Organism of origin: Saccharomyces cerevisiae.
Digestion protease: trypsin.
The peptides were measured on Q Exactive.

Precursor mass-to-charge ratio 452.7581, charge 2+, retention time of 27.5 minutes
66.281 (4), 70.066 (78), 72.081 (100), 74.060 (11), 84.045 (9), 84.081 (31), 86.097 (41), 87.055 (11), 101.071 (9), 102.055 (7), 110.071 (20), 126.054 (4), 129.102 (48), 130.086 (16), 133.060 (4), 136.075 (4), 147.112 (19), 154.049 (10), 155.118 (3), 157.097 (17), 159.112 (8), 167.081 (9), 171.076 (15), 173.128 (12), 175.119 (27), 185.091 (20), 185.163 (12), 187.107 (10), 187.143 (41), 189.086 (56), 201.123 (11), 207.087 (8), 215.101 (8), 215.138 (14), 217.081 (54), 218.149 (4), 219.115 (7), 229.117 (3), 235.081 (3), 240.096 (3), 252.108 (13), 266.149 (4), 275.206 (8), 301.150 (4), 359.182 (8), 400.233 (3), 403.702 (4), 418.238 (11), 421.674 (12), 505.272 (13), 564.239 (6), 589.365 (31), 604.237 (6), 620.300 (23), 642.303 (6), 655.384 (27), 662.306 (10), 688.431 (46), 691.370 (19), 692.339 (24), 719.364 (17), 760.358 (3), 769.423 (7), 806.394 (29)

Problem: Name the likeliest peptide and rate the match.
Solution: SEVSNLKK 0.98

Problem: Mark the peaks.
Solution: imm V at 72.081, a2 at 189.086, b2 at 217.081, y1-H2O at 129.102, y6 at 688.431, imm L/I at 86.097, imm K-NH3 at 84.081, y5 at 589.365, y1 at 147.112, y1-NH3 at 130.086, imm N at 87.055, imm E-H2O at 84.045, y2 at 275.206, imm E at 102.055, internal VSN at 301.150, y7-H2O(2+) at 400.233

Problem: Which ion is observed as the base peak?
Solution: The signal at m/z 72.081 corresponds to imm V, namely the immonium ion of valine.